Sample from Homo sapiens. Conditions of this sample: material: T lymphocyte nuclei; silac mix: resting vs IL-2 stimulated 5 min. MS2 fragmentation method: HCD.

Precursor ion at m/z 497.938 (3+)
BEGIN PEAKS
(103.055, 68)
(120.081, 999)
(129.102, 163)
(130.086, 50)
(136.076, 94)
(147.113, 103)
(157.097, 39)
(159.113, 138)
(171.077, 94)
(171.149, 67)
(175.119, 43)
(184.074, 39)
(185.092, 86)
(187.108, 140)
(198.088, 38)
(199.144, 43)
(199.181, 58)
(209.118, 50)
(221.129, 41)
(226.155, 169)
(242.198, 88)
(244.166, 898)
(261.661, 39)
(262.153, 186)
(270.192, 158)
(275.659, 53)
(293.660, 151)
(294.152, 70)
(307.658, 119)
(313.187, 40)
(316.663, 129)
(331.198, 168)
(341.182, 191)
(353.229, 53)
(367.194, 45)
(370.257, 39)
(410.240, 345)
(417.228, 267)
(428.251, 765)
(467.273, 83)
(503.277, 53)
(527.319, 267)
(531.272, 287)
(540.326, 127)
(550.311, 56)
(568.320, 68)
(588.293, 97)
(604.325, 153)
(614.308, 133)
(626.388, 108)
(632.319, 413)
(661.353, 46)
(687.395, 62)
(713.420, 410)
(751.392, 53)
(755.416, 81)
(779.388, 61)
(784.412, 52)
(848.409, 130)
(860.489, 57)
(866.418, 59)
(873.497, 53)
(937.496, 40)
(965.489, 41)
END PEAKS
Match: RIM(ox)NTFSVVPSPK [0.99]
Chemical formula: C66H110N18O19S
Theoretical neutral mass: 1490.7915 Da
Measured neutral mass: 1490.792 Da
Assigned peaks:
120.081  imm F
129.102  y1-H2O
130.086  y1-NH3
147.113  y1
157.097  y3-H2O(2+)
159.113  SV-CO internal
171.149  VV-CO internal
185.092  PS internal
187.108  SV internal
199.144  VV internal
209.118  b3(2+)
226.155  y2-H2O
242.198  a2
244.166  y2
270.192  b2
307.658  b5-H2O(2+)
313.187  y3-H2O
316.663  b5(2+)
331.198  y3
353.229  b3-CH4SO
410.240  y4-H2O
417.228  b3
428.251  y4
467.273  b4-CH4SO
503.277  a4
527.319  y5
531.272  b4
568.320  b5-CH4SO
604.325  a5
614.308  b5-H2O
626.388  y6
632.319  b5
713.420  y7
751.392  a6
779.388  b6
848.409  b7-H2O
860.489  y8
866.418  b7
937.496  a8
965.489  b8